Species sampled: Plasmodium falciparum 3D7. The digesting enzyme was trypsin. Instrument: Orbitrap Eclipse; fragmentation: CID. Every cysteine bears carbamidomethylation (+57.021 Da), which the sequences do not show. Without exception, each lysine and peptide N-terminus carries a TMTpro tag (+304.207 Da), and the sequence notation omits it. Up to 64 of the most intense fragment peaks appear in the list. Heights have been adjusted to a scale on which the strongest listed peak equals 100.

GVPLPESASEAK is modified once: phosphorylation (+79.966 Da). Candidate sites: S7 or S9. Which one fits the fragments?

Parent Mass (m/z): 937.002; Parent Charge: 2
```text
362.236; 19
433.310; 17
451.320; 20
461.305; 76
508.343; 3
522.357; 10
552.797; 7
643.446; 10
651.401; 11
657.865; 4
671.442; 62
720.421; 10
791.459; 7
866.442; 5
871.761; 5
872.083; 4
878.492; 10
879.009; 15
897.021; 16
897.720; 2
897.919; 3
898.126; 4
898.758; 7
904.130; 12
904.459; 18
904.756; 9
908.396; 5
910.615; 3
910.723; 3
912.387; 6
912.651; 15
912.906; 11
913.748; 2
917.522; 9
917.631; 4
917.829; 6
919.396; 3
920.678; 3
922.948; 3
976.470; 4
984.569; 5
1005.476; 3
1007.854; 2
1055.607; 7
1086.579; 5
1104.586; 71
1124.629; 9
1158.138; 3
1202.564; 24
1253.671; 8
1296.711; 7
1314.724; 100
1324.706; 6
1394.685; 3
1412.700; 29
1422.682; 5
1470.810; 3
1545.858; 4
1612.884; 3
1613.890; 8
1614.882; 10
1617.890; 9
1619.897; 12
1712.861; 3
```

Result: site S9, GVPLPESAS(+79.97)EAK. A fit to b7 at 984.569 and b8 at 1055.607 is obtained with S9 and not with S7.

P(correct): 99%
Ions assigned:
451.320	y1
522.357	y2
651.401	y3
976.470	y6
1202.564	y8
1412.700	y10
362.236	b1
461.305	b2
671.442	b4
984.569	b7
1055.607	b8
1422.682	b11
720.421	y4-H3PO4
791.459	y5-H3PO4
878.492	y6-H3PO4
1104.586	y8-H3PO4
552.797	y8-H3PO4²⁺
1314.724	y10-H3PO4
1394.685	y10-H2O
657.865	y10-H3PO4²⁺
1124.629	b9-H3PO4
1253.671	b10-H3PO4
1324.706	b11-H3PO4
433.310	a2
643.446	a4